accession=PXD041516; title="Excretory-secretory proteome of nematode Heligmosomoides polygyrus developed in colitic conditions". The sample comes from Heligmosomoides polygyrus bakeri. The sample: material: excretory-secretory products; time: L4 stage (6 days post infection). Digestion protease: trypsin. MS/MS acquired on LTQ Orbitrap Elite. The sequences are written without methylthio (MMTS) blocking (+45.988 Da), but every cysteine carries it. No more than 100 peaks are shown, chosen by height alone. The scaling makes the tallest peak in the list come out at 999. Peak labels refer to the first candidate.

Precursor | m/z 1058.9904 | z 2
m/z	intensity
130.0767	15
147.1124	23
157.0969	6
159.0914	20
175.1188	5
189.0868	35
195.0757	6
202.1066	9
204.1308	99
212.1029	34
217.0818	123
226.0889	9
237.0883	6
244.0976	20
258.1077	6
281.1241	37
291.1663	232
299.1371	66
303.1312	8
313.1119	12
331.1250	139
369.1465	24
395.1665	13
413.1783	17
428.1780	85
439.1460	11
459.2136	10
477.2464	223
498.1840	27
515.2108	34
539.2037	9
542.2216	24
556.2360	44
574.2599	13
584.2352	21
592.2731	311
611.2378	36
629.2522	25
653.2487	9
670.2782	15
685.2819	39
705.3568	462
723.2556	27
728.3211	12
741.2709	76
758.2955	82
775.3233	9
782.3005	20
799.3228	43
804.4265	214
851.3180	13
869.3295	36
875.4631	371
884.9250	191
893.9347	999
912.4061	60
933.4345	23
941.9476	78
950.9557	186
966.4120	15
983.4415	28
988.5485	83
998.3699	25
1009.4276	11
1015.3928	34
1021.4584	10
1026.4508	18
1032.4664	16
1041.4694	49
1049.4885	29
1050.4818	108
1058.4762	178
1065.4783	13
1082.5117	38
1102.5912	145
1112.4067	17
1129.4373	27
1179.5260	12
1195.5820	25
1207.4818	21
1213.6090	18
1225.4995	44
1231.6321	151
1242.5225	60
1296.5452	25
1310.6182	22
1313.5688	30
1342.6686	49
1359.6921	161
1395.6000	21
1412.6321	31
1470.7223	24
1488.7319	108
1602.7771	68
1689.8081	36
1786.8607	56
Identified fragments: 147.11 y(1), 291.17 y(3), 477.25 y(4), 592.27 y(5), 705.36 y(6), 804.43 y(7), 875.46 y(8), 988.55 y(9), 1102.59 y(10), 1231.63 y(11), 1359.69 y(12), 1488.73 y(13), 1602.78 y(14), 1689.81 y(15), 1786.86 y(16), 893.93 y(16)(2+), 950.96 y(17)(2+), 217.08 b(2), 331.13 b(3), 428.18 b(4), 515.21 b(5), 629.25 b(6), 758.30 b(7), 1015.39 b(9), 1129.44 b(10), 1242.52 b(11), 1313.57 b(12), 1412.63 b(13), 574.26 y(5)-18, 1342.67 y(12)-17, 1470.72 y(13)-18, 884.93 y(16)-18(2+), 941.95 y(17)-18(2+), 313.11 b(3)-18, 498.18 b(5)-17, 611.24 b(6)-18, 741.27 b(7)-17, 869.33 b(8)-17, 998.37 b(9)-17, 1112.41 b(10)-17, 1225.50 b(11)-17, 1296.55 b(12)-17, 1395.60 b(13)-17, 189.09 a(2), 303.13 a(3), 1050.48 precursor-17(2+), 212.10 int. NP, 258.11 int. EQ, 281.12 int. NPS-18, 299.14 int. NPS, 413.18 int. NPSN, 556.24 int. PSNEQ, 685.28 int. PSNEQE, 159.09 imm. W
Rank 1: SENPSNEQENIAVLDWSGK
P(correct): 0.99
Not ruled out: none close
Formula: C89H137N25O35 | Calculated mass: 2115.9709 Da | Error: -2.2 ppm | Share of listed intensity explained: 85% | Bond coverage: 16 of 18